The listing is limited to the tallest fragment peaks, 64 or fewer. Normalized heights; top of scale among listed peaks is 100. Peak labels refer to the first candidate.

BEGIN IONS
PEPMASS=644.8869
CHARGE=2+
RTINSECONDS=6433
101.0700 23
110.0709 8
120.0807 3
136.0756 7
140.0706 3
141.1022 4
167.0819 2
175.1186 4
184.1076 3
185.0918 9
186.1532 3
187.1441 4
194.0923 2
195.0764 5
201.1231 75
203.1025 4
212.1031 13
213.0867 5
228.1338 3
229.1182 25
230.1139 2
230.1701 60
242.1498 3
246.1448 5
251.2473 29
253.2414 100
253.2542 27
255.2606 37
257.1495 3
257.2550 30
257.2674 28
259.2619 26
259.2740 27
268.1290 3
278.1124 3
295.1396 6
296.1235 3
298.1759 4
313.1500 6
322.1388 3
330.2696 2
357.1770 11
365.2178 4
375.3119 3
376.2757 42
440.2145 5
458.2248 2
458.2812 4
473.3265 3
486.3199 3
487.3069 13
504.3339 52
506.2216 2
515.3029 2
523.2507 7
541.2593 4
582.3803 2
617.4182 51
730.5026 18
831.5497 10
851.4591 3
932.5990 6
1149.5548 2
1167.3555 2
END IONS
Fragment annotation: [(376.2757, "y1 +K[+229.1629]"), (504.3339, "y2 +Q"), (617.4182, "y3 +I"), (730.5026, "y4 +I"), (831.5497, "y5 +T"), (932.5990, "y6 +T"), (229.1182, "b2 +DL"), (357.1770, "b3 +Q"), (458.2248, "b4 +T"), (486.3199, "y2-H2O"), (487.3069, "y2-NH3"), (440.2145, "b4-H2O"), (541.2593, "b5-H2O"), (201.1231, "a2"), (101.0700, "Q immonium"), (230.1701, "tag ion")]
Candidate: DLQTTIIQK[+229.1629] [high]
Theoretical neutral mass: 1287.7601 Da
Explained intensity: 46%
Source protein: AFG3 family protein (MGAL_10B040840, A0A8B6DJM9)
Position in protein: 515-523
Observed mass: 1287.759 Da

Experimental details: Origin (species): Mytilus galloprovincialis. Experimental condition: material: oocytes; multiplexed conditions: seawater control, DMSO 1.5 M, ethylene glycol 1.5 M, each cryoprotectant with flash freezing or monitored slow freezing; fraction: 3. Protein digestion was performed with trypsin. Data were collected on LTQ Orbitrap Elite.